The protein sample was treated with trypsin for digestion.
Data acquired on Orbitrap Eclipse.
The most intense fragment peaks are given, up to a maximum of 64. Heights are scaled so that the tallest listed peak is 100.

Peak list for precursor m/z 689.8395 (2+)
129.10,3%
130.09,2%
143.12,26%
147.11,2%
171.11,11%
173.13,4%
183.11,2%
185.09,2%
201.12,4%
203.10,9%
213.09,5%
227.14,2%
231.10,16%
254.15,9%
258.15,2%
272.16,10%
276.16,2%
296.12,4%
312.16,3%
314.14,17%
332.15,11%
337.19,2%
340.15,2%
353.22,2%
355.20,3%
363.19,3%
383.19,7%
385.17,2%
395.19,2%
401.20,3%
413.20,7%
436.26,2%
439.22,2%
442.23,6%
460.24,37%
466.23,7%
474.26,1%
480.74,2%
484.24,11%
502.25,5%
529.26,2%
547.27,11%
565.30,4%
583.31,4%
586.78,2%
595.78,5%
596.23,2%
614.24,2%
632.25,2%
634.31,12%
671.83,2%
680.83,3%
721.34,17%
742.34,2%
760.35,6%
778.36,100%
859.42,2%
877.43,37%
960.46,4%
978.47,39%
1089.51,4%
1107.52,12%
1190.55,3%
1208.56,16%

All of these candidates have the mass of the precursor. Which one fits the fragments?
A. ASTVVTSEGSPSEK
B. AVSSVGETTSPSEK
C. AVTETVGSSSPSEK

It's C: AVTETVGSSSPSEK.

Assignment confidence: almost certain, 99%
Peak labels: 147.11 [y1], 276.16 [y2], 363.19 [y3], 460.24 [y4], 547.27 [y5], 634.31 [y6], 721.34 [y7], 778.36 [y8], 877.43 [y9], 439.22 [y9++], 978.47 [y10], 1107.52 [y11], 1208.56 [y12], 171.11 [b2], 272.16 [b3], 401.20 [b4], 502.25 [b5], 129.10 [y1-H2O], 130.09 [y1-NH3], 258.15 [y2-H2O], 442.23 [y4-H2O], 529.26 [y5-H2O], 760.35 [y8-H2O], 859.42 [y9-H2O], 960.46 [y10-H2O], 480.74 [y10-H2O++], 1089.51 [y11-H2O], 1190.55 [y12-H2O], 595.78 [y12-H2O++], 254.15 [b3-H2O], 383.19 [b4-H2O], 484.24 [b5-H2O], 583.31 [b6-H2O], 143.12 [a2], 474.26 [a5], 680.83 [precursor-H2O++], 173.13 [int. VT-CO], 183.11 [int. VT-H2O], 185.09 [int. SP], 201.12 [int. VT], 203.10 [int. TE-CO], 213.09 [int. TE-H2O], 231.10 [int. TE], 296.12 [int. PSE-H2O], 314.14 [int. PSE], 332.15 [int. TET]